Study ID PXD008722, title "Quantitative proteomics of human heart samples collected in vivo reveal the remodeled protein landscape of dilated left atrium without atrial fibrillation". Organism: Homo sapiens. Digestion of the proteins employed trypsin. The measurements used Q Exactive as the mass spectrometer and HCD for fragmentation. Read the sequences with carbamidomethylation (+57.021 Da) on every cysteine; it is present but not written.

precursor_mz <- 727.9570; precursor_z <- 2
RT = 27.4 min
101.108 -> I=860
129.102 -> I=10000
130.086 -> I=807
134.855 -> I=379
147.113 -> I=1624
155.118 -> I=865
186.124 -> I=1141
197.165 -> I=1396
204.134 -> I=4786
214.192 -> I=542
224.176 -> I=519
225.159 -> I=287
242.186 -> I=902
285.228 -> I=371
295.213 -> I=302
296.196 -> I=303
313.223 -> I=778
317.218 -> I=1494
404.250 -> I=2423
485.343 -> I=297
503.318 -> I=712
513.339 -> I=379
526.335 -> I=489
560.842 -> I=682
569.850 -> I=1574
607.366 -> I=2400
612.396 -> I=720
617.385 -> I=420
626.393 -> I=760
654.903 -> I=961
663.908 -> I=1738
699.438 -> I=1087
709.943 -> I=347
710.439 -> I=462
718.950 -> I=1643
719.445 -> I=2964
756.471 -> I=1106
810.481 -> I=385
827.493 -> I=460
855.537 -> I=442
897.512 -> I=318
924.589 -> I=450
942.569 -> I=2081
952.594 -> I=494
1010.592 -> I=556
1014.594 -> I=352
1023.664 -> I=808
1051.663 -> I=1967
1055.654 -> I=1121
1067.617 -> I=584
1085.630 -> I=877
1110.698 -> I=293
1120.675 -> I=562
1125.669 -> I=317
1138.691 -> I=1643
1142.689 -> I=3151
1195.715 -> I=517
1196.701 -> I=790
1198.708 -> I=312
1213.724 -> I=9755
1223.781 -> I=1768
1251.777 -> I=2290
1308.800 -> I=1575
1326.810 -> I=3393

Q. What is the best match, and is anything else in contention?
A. KIASLSRPVVSLGK (confidence 99%)

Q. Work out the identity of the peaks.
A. 147.113: y1 | 204.134: y2 | 317.218: y3 | 404.250: y4 | 503.318: y5 | 699.438: y7 | 855.537: y8 | 942.569: y9 | 1055.654: y10 | 1142.689: y11 | 1213.724: y12 | 607.366: y12^2 | 1326.810: y13 | 663.908: y13^2 | 242.186: b2 | 313.223: b3 | 513.339: b5 | 756.471: b7 | 952.594: b9 | 1051.663: b10 | 526.335: b10^2 | 1138.691: b11 | 569.850: b11^2 | 1251.777: b12 | 626.393: b12^2 | 1308.800: b13 | 654.903: b13^2 | 129.102: y1-H2O | 130.086: y1-NH3 | 186.124: y2-H2O | 1125.669: y11-NH3 | 1195.715: y12-H2O | 1196.701: y12-NH3 | 224.176: b2-H2O | 225.159: b2-NH3 | 295.213: b3-H2O | 296.196: b3-NH3 | 1120.675: b11-H2O | 560.842: b11-H2O^2 | 617.385: b12-H2O^2 | 101.108: a1 | 214.192: a2 | 285.228: a3 | 485.343: a5 | 1023.664: a10 | 1110.698: a11 | 1223.781: a12 | 718.950: parent-H2O^2 | 719.445: parent-NH3^2

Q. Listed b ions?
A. b2, b3, b5, b7, b9, b10, b11, b12 and b13.

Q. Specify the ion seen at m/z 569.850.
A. Assignment for m/z 569.850: b11^2, i.e. the first 11 residues (KIASLSRPVVS), charge 2+.